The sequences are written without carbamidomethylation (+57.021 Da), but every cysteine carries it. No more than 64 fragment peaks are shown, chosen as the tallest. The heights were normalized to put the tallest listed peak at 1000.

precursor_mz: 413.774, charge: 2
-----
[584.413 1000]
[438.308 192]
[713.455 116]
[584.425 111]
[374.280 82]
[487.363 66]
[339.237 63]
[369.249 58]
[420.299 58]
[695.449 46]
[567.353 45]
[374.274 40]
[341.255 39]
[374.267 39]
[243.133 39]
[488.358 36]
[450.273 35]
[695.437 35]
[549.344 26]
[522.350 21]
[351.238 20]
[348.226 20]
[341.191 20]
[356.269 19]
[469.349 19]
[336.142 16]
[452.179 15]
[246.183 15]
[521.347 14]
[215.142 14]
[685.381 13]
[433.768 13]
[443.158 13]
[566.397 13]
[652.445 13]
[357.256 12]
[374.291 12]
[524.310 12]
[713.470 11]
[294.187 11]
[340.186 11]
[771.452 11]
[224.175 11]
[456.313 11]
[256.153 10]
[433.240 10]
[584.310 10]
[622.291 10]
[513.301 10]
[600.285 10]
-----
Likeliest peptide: IEPIKVK (almost certain, 99%)
Modified residues: none
Monoisotopic mass: 825.5324 Da
Intensity explained: 66%
Bonds covered: 5 of 6
Observed mass: 825.533 Da
Explained peaks: 215.142: a2; 243.133: b2; 246.183: y2; 339.237: internal PIK; 340.186: b3; 341.255: internal IKV; 348.226: y6-H2O^2; 357.256: y3-NH3; 374.274: y3; 438.308: internal PIKV; 469.349: y4-H2O; 487.363: y4; 584.413: y5; 695.449: y6-H2O; 713.455: y6

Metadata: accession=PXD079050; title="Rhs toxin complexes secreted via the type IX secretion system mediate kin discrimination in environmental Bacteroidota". The sample originates from Chryseobacterium nematophagum. Experimental condition: material: culture supernatant (secreted proteins); genotype: wild type; time: overnight culture; extract: TCA precipitation. Digested with trypsin. The data come from timsTOF HT.